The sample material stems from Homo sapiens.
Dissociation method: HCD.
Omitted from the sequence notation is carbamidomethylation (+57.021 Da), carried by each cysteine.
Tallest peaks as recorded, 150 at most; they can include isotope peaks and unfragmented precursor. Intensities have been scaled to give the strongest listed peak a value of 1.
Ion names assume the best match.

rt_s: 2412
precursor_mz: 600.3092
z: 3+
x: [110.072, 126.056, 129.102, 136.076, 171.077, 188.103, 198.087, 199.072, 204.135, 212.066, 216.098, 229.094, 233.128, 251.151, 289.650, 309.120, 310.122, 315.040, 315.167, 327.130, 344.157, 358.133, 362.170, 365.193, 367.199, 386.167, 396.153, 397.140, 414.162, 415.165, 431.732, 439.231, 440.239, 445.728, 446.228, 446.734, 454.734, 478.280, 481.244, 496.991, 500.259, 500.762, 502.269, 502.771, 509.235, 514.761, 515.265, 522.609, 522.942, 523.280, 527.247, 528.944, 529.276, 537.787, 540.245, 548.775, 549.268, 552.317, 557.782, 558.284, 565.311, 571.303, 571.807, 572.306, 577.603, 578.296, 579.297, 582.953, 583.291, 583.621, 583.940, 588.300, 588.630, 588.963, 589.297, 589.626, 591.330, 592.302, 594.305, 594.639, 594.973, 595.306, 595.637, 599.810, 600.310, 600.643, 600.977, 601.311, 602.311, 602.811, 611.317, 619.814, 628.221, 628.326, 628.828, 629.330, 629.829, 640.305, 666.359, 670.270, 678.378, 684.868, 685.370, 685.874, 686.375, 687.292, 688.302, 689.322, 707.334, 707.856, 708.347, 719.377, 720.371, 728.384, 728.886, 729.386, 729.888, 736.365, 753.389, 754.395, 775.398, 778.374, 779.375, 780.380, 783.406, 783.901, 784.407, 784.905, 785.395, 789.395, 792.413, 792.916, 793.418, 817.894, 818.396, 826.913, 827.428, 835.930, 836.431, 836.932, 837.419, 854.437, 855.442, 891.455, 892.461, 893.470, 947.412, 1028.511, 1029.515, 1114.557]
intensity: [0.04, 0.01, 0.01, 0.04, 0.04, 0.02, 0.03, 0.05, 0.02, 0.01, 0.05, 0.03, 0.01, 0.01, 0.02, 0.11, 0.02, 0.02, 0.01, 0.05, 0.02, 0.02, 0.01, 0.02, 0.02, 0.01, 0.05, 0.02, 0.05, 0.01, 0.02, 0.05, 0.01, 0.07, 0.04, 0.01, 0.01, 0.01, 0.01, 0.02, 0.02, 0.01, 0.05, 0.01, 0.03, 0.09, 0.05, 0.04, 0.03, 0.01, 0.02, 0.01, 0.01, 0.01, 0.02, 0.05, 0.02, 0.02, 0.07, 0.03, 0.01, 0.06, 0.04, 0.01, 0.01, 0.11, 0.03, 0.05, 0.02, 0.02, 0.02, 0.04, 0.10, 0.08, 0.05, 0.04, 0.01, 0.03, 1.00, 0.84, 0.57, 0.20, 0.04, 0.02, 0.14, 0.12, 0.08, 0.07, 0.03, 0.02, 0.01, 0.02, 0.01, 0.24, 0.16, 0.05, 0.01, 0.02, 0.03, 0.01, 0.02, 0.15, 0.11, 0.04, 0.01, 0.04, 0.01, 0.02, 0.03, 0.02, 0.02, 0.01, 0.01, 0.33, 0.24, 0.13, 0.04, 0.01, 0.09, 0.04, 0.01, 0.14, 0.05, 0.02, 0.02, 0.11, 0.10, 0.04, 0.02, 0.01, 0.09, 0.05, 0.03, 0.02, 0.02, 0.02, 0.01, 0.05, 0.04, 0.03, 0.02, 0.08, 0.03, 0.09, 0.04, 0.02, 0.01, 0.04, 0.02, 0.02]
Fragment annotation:
mz,ion
594.305,precursor-H2O+++
594.639,precursor-H2O+++ M+1
594.973,precursor-H2O+++ M+2
728.384,y13++
628.326,y11++
728.886,y13++ M+1
595.306,precursor-H2O+++ M+3
628.828,y11++ M+1
684.868,y12++
600.310,precursor+++
778.374,y7
729.386,y13++ M+2
600.643,precursor+++ M+1
685.370,y12++ M+1
578.296,y5
783.901,y14-NH3++
784.407,y14-NH3++ M+1
753.389,b7-H2O
514.761,y9++
891.455,y8
792.413,y14++
600.977,precursor+++ M+2
601.311,precursor+++ M+3
445.728,b8-H2O++
571.303,y10++
629.330,y11++ M+2
515.265,y9++ M+1
792.916,y14++ M+1
779.375,y7 M+1
327.130,b3-NH3
835.930,y15++
414.162,b4-NH3
199.072,b2-NH3
216.098,b2
502.269,b9-H2O++
136.076,Y immonium
784.905,y14-NH3++ M+2
836.431,y15++ M+1
892.461,y8 M+1
1028.511,y9
571.807,y10++ M+1
446.228,b8-H2O++ M+1
754.395,b7-H2O M+1
685.874,y12++ M+2
729.888,y13++ M+3
110.072,H immonium
793.418,y14++ M+2
579.297,y5 M+1
836.932,y15++ M+2
707.334,y6
198.087,b2-H2O
1029.515,y9 M+1
204.135,y2
708.347,b13-NH3++
640.305,b6-H2O
188.103,a2
783.406,y14-H2O++
619.814,y11-NH3++
707.856,b13-H2O++
893.470,y8 M+2
818.396,b15-H2O++ M+1
780.380,y7 M+2
344.157,b3
367.199,y3
817.894,b15-H2O++
365.193,int. NIH
289.650,y5++
527.247,b5-NH3
826.913,b15++
689.322,y6-H2O
251.151,int. IH
502.771,b9-H2O++ M+1
481.244,y4
789.395,b14-H2O++
629.829,y11++ M+3
478.280,int. LNIH
537.787,b10-H2O++
719.377,y13-H2O++
315.167,int. SLN
454.734,b8++
129.102,y1-H2O
446.734,b8-H2O++ M+2
415.165,b4-NH3 M+1
572.306,y10++ M+2
611.317,b11++
686.375,y12++ M+3
Rank 1: QSQSLNIHIAEPNYGK
Chance of being right: 99%
Elemental formula: C78H123N23O26 | Calculated monoisotopic mass: 1797.9010 Da | Intensity explained: 80% | From protein: Ribonucleoside-diphosphate reductase large subunit (RRM1, P23921) | Taxon: Homo sapiens | Neutral mass: 1797.906 Da
Apparently also in the isolation window: NNESIEPYTSNIYTR [z=3] - b2 229.094, b3 358.133, y3 439.231, y4 552.317, y5 666.359, b6 687.292, y7 854.437, b8 947.412, y9 1114.557